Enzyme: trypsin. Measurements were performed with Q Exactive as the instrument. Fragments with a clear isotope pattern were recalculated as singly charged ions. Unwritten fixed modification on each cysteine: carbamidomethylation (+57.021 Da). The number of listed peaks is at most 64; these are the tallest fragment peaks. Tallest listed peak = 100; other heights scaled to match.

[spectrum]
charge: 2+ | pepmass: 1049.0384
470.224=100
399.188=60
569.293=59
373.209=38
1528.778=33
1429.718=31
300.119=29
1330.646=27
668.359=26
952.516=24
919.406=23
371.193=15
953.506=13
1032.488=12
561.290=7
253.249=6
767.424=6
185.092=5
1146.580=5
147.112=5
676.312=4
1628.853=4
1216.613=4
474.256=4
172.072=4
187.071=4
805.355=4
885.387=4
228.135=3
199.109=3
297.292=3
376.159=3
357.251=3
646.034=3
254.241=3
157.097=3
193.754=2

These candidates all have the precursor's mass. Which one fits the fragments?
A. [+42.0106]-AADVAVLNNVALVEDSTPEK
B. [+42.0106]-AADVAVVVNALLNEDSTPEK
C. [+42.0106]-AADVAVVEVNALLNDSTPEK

B, [+42.0106]-AADVAVVVNALLNEDSTPEK. Looking at matched b and y ions, we get 12 for A, 20 for B and 13 for C.

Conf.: 0.99
Marked peaks:
| m/z | ion |
|---|---|
| 147.112 | y1 |
| 157.097 | a2 |
| 185.092 | b2 |
| 187.071 | internal AD |
| 199.109 | internal TP |
| 228.135 | internal LN |
| 300.119 | b3 |
| 371.193 | a4 |
| 373.209 | y3 |
| 399.188 | b4 |
| 470.224 | b5 |
| 474.256 | y4 |
| 561.290 | y5 |
| 569.293 | b6 |
| 668.359 | b7 |
| 676.312 | y6 |
| 767.424 | b8 |
| 805.355 | y7 |
| 919.406 | y8 |
| 952.516 | b10 |
| 1032.488 | y9 |
| 1216.613 | y11 |
| 1330.646 | y12 |
| 1429.718 | y13 |
| 1528.778 | y14 |